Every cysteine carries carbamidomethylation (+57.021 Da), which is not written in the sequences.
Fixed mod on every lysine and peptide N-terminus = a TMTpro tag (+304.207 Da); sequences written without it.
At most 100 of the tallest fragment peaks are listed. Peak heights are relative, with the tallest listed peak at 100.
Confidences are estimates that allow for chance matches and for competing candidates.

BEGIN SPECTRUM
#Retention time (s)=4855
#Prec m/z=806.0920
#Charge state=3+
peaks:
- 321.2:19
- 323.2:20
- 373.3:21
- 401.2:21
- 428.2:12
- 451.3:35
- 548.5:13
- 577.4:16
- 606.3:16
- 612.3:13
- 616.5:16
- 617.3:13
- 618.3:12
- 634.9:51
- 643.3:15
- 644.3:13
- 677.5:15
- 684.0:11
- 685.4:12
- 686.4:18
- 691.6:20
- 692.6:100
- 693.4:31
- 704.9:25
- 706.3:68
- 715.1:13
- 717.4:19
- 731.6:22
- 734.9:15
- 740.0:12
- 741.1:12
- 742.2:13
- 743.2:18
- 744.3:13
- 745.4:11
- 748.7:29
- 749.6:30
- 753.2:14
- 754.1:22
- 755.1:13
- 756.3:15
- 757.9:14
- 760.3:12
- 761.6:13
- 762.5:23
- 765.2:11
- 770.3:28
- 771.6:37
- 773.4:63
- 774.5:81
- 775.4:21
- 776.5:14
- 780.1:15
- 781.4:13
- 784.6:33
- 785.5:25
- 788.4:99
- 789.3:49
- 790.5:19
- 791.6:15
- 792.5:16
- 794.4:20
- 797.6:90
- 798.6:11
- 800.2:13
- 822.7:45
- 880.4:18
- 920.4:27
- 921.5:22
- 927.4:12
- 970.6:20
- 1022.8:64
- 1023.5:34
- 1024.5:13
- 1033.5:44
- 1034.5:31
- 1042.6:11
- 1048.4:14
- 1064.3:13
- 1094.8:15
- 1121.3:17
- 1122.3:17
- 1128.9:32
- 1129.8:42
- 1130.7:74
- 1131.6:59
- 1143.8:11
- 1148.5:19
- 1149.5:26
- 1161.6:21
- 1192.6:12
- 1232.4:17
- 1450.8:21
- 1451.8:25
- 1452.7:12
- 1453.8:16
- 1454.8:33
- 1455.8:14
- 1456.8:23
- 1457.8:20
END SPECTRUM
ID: KNSSQDDLFPTSDTPR (99%)
Molecular formula: C91[13C]14H168N24[15N]4O36; Share of listed intensity explained: 20%; Backbone bonds with an ion: 6 of 15; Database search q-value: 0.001; Observed mass: 2415.254 Da; Residues whose order the peaks leave open: K1-Q5, P10-D13, T14-R16
What each peak is:
m/z 373.3: y3
m/z 577.4: b5^2
m/z 634.9: b6^2
m/z 692.6: b7^2
m/z 740.0: y13^2 or b8-H2O^2
m/z 773.4: y7
m/z 800.2: prec-H2O^3
m/z 822.7: b9^2
m/z 920.4: y8
m/z 1022.8: b13^2
m/z 1033.5: y9
m/z 1034.5: y9 isotope
m/z 1148.5: y10

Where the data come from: Sampled organism(s): Homo sapiens. Recorded for this sample: strain: HEK293; material: streptavidin pulldown of cell lysate; extract: biotinylated proteins (BASU proximity labelling, streptavidin enrichment); mixed conditions: ZIKV sfRNA-BoxB or control RNA motif, Zika virus or mock infection. The proteins were cleaved with trypsin. Fragmentation was carried out by CID, with Q Exactive HF as the instrument. Fragments were measured at unit resolution, so match them within 0.5 m/z.